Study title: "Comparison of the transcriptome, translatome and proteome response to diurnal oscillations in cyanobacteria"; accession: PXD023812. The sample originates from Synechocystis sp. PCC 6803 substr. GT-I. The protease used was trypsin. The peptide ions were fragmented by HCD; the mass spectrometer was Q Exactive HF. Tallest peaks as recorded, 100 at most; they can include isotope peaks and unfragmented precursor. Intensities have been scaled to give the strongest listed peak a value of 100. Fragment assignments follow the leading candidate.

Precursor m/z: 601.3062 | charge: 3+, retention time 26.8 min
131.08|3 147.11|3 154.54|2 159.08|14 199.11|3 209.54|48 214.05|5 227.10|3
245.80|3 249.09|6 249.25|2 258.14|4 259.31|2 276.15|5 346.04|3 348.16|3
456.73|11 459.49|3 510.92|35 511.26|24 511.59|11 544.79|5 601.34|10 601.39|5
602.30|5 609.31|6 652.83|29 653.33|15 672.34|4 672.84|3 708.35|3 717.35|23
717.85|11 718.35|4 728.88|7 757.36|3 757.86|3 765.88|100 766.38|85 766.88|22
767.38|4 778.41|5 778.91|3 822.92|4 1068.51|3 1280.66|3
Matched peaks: 544.79 y10++, 609.31 y11++ +E, 652.83 y12++ +S, 717.35 y13++ +E, 765.88 y14++ +P, 510.92 y14+++, 159.08 b2 +SA, 708.35 y13-H2O++, 757.36 y14-NH3++, 131.08 a2, 199.11 int. PE-CO, 227.10 int. PE, 511.26 y14+++ 13C, 511.59 y14+++ 13C2, 653.33 y12++ 13C, 717.85 y13++ 13C, 718.35 y13++ 13C2, 757.86 y14-NH3++ 13C, 766.38 y14++ 13C, 766.88 y14++ 13C2, 767.38 y14++ 13C3
Rank 1: SALPESESARTEQALGR - 90%
Modified residues: none
Precursor mass error: +0.1 ppm
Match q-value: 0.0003
Species: Synechocystis sp.
Order not fixed by the main ion series: S1-A2, S8-R17